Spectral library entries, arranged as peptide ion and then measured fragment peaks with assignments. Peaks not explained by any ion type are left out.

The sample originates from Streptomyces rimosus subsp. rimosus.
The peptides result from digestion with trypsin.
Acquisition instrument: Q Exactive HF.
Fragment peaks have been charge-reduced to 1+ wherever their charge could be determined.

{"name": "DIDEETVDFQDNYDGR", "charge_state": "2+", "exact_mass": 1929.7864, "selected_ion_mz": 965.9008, "mz_values": [175.12,201.12,217.08,229.12,232.14,245.08,259.09,344.15,347.17,356.11,374.12,445.19,473.19,475.17,510.23,556.23,602.23,624.28,685.27,703.28,739.30,850.34,867.36,1014.43,1112.43,1129.46,1228.53,1311.55,1329.57,1440.60,1458.62,1587.66,1702.69], "intensity_values": [52,424,66,189,366,282,61,236,99,45,184,57,110,62,77,91,59,318,107,75,234,69,227,527,76,1000,406,52,509,76,210,67,89], "annotation": ["y1","a2","int(DE-28)","b2","y2","int(DE)","int(EE)","b3","y3","int(DEE-18)","int(DEE)","a4","b4","int(DEET)","y4","y9-18(2+)","b5","y5","b6-18","b6","y6","y7-17","y7","y8","y9-17","y9","y10","y11-18","y11","y12-18","y12","y13","y14"]}
Estimated confidence: firm

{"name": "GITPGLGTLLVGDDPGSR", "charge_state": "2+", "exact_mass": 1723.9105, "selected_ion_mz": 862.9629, "mz_values": [143.12,155.08,171.11,175.12,256.13,268.17,272.16,325.19,399.20,408.23,416.23,426.24,511.33,521.31,531.25,539.32,703.30,802.37,915.46,1028.54,1129.59,1186.61,1299.69,1356.72,1435.76,1453.77,1554.81], "intensity_values": [90,73,124,69,23,55,73,50,24,72,1000,43,44,92,89,59,224,193,199,103,79,266,40,69,75,447,44], "annotation": ["a2","int(PG)","b2","y1","int(TPG)","int(PGL)","b3","int(PGLG)","y4-17","b5-18","y4","b5","a6","b6-18","y5","b6","y7","y8","y9","y10","y11","y12","y13","y14","y15-18","y15","y16"]}
Estimated confidence: firm

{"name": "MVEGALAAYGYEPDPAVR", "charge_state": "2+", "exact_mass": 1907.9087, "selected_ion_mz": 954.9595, "mz_values": [136.07,175.12,185.13,203.12,231.12,425.25,442.28,488.22,654.36,672.34,783.40,1003.49,1166.55,1237.59,1308.63,1421.71,1449.65,1549.77], "intensity_values": [115,209,43,122,89,48,1000,98,213,50,92,411,421,447,471,172,55,75], "annotation": ["Imm-Y","y1","int(AL)","a2","b2","y4-17","y4","b5","y6","b7","y7","y9","y10","y11","y12","y13","b14-18","y15"]}
Estimated confidence: firm

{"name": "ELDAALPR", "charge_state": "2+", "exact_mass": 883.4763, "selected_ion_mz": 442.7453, "mz_values": [70.07,84.05,86.10,102.06,157.13,175.12,185.13,215.14,225.12,255.15,258.11,272.17,456.29,527.33,642.36], "intensity_values": [222,95,1000,70,32,156,43,77,48,45,35,67,36,42,56], "annotation": ["Imm-P","Imm-E-18","Imm-L/I","a1","int(AL-28)","y1","int(AL)","a2","b2-18","y2-17","int(DAA)","y2","y4","y5","y6"]}
Estimated confidence: firm

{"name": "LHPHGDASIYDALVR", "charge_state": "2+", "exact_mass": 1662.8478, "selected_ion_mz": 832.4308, "mz_values": [136.08,175.12,207.12,223.16,235.12,251.15,458.31,766.89,767.38,936.52,1007.56,1122.58,1179.61,1316.66,1395.71,1413.72], "intensity_values": [55,185,58,146,326,411,192,50,56,61,144,85,555,554,179,1000], "annotation": ["Imm-Y","y1","int(HP-28)","a2","int(HP)","b2","y4","y14-18(2+)","y14-17(2+)","y8","y9","y10","y11","y12","y13-18","y13"]}
Estimated confidence: firm

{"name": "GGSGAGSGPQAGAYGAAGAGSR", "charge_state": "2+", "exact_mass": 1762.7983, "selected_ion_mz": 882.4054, "mz_values": [175.12,226.12,257.13,297.16,302.15,312.13,319.17,447.23,456.19,513.21,518.27,617.30,646.33,738.32,809.39,816.86,880.44,937.45,1008.49,1136.55,1233.60,1290.63,1377.66,1434.67], "intensity_values": [144,93,35,36,41,150,69,183,119,70,104,133,282,57,349,42,97,1000,697,50,364,330,93,100], "annotation": ["y1","int(PQ)","int(QAG)","int(PQA)","y3-17","b5-18","y3","y5","b7-18","b8-18","y6","y14(2+)","y8","b10-18","y9","y20-17(2+)","y10","y11","y12","y13","y14","y15","y16","y17"]}
Estimated confidence: firm